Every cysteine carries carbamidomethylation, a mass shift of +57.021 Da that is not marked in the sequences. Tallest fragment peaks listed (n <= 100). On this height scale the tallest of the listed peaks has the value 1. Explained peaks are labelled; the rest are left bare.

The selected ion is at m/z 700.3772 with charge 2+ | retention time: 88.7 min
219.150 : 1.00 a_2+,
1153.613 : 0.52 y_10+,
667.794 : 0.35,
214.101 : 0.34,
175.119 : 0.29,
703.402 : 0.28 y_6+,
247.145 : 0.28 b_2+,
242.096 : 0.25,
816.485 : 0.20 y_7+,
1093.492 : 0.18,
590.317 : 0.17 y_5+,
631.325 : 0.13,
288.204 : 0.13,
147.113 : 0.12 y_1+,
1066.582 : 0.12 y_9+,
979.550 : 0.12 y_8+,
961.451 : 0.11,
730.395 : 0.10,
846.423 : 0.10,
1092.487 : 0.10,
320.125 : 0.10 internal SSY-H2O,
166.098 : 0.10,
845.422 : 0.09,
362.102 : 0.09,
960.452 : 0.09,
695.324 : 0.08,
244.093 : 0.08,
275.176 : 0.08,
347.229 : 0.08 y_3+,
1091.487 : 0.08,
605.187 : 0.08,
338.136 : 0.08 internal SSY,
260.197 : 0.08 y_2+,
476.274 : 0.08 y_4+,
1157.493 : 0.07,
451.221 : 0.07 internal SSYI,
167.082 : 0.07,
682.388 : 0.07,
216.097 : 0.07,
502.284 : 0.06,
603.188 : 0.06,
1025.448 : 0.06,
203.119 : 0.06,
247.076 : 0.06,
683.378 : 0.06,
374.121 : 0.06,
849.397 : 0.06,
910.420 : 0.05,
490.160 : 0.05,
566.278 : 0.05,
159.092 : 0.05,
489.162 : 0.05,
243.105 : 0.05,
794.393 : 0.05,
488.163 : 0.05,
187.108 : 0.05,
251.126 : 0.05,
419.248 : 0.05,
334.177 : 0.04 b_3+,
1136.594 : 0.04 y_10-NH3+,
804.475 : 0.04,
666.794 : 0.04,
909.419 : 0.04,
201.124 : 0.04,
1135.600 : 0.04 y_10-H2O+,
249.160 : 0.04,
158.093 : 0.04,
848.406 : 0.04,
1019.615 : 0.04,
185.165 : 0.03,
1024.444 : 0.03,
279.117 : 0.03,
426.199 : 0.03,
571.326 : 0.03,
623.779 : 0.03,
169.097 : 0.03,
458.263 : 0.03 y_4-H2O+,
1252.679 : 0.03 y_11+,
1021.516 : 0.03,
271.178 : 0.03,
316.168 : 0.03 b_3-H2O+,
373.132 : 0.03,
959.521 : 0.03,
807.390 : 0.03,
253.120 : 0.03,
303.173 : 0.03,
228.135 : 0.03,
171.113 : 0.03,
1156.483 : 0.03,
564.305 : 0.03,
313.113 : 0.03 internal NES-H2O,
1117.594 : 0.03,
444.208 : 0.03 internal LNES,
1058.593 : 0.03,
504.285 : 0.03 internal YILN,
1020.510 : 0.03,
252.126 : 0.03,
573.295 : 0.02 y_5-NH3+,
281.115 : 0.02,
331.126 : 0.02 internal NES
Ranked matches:
1. FVSSYILNESLK - firm
Modified residues: none | Elemental formula: C65H102N14O20 | Calculated monoisotopic mass: 1398.7395 Da | Error: +0.3 ppm | Explained intensity: 41% | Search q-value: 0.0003 | Observed mass: 1398.740 Da

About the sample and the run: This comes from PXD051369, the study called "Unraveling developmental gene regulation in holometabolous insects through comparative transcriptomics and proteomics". The origin of the sample is Bombyx mori. Sample conditions: material: whole animal; time: pupa, day 3 post-pupation; stage: pupa. Protease for the digest: trypsin. The measurements used Orbitrap Exploris 480 as the mass spectrometer and HCD for fragmentation.